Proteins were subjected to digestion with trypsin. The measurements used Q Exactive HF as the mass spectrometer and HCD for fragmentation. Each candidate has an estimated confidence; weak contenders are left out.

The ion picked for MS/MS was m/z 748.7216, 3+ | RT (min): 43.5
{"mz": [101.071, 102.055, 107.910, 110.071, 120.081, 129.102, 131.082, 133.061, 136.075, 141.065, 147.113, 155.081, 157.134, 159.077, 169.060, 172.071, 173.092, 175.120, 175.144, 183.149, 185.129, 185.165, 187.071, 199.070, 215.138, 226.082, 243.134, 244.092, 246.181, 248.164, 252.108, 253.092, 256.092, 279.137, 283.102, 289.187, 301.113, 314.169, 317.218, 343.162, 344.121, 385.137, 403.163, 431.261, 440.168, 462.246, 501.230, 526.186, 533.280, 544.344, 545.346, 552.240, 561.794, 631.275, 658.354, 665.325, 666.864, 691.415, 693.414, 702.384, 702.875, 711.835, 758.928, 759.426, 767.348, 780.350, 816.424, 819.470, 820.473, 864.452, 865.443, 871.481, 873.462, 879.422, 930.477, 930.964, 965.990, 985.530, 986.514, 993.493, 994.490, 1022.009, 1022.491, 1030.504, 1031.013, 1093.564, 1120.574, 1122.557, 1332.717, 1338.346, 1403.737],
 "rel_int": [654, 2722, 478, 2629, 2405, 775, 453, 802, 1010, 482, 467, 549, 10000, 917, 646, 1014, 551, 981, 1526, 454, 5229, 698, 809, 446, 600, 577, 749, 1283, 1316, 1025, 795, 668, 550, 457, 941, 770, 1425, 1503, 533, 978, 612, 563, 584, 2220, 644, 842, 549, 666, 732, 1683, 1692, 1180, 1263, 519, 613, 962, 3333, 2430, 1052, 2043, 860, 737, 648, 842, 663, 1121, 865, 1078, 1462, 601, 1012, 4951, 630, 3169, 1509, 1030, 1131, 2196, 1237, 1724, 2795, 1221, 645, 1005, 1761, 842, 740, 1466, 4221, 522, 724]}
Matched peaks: 175.120: y1; 871.481: y8; 985.530: y9; 561.794: y10++; 1332.717: y12; 666.864: y12++; 1403.737: y13; 702.384: y13++; 758.928: y14++; 816.424: y15++; 873.462: y16++; 930.477: y17++; 965.990: y18++; 1030.504: y19++; 185.129: b2; 314.169: b3; 1122.557: b11; 658.354: y12-NH3++; 864.452: y16-H2O++; 1022.009: y19-NH3++; 157.134: a2; 215.138: internal IE-CO; 243.134: internal IE; 252.108: internal HN; 343.162: internal NDL; 344.121: internal NND; 462.246: internal PLHN; 102.055: immonium E; 110.071: immonium H; 759.426: y14++ isotope; 1031.013: y19++ isotope
Assignment: AIEANNDLAPLHNPANLMGIR
Conf.: 99%
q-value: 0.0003
Measured neutral mass: 2243.143 Da